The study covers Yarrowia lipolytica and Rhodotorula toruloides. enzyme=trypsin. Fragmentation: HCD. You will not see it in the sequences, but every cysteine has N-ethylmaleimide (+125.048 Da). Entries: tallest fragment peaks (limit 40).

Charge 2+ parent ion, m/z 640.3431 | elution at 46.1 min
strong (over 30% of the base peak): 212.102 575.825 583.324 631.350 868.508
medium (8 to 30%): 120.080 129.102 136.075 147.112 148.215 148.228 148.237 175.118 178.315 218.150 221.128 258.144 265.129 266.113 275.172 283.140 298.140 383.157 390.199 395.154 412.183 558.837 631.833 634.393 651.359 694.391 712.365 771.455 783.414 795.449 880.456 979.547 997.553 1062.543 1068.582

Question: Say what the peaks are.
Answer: 120.080: imm(F), 129.102: y1-H2O, 147.112: y1, 212.102: b2, 218.150: y2, 265.129: b3-H2O, 266.113: b3-NH3, 283.140: b3, 298.140: PAE internal, 395.154: b4-NH3, 412.183: b4, 583.324: y11^2, 631.350: parent-H2O^2, 631.833: parent-NH3^2, 634.393: y6, 651.359: PHFGLV internal, 771.455: y7, 868.508: y8, 979.547: y9-H2O, 997.553: y9, 1062.543: b10, 1068.582: y10

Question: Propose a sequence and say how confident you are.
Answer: NPAEPHFGLVAK 99%

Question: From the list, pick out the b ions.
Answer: b2, b3, b4 and b10.

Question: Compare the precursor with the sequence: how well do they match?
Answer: The m/z calculates to 640.3433, so the error is -0.3 ppm.

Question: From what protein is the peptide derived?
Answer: Mini-chromosome maintenance complex-binding protein (Rt10032_c16g5595, A0A511KMH3, Rhodotorula toruloides), residues 170 to 181; the same sequence is also encoded elsewhere (other genes: 3).

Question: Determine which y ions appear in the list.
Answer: y1, y2, y6, y7, y8, y9, y10 and y11.